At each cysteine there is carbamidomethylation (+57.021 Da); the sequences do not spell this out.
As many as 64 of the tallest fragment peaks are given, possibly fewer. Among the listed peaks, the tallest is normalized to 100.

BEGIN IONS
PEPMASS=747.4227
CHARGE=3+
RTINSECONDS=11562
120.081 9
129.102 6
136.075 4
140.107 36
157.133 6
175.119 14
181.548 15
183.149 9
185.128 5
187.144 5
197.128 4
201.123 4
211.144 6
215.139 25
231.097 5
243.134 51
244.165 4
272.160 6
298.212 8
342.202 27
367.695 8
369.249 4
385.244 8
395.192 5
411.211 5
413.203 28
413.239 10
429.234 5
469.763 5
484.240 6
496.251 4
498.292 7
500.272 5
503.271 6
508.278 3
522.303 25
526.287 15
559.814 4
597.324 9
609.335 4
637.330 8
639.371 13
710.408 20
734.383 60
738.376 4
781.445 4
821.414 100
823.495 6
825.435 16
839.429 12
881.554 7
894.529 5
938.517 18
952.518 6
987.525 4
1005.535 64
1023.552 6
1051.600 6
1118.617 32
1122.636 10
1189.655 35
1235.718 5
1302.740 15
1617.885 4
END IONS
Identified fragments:
175.119: y1
522.303: y4
637.330: y5
734.383: y6
367.695: y6++
821.414: y7
411.211: y7++
1005.535: y8
503.271: y8++
1118.617: y9
559.814: y9++
1189.655: y10
1302.740: y11
1617.885: y14
243.134: b2
342.202: b3
413.239: b4
710.408: b7
825.435: b8
938.517: b9
1051.600: b10
1122.636: b11
1235.718: b12
987.525: y8-H2O
215.139: a2
385.244: a4
157.133: internal-IA-CO
183.149: internal-PI-CO
185.128: internal-IA
201.123: internal-IS
211.144: internal-PI
244.165: internal-K(+56.03)S-CO
272.160: internal-K(+56.03)S
298.212: internal-IK(+56.03)
369.249: internal-AIK(+56.03)
413.203: internal-PISD
429.234: internal-ISDI
484.240: internal-K(+56.03)SPD
526.287: internal-PISDI
639.371: internal-PISDII
120.081: immonium F
Likeliest peptide: LEVAPISDIIAIK(+56.03)SPDTFVR - strong
Mass error: -0.1 ppm | Protein's organism: Homo sapiens | Observed mass: 2239.246 Da | Residues the ladder does not order: L1-E2, P5-I6, T17-V19

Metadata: Species listed for the study: Escherichia coli and Homo sapiens. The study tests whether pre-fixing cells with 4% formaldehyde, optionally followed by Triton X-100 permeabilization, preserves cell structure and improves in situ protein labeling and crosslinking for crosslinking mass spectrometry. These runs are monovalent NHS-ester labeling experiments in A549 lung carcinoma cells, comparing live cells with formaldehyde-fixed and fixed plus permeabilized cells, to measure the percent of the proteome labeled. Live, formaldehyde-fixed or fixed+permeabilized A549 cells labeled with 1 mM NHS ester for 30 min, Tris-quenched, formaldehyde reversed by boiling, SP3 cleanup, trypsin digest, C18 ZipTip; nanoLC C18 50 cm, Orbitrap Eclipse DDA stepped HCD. Recorded for this sample: strain: A549; material: cells; treatment: 4% formaldehyde fixation; dose: 1 mM labeling reagent; time: 30 min labeling; medium: Ham's F-12K with 10% FBS. The proteins underwent trypsin digestion. Spectra were acquired by HCD fragmentation; the instrument was Orbitrap Eclipse.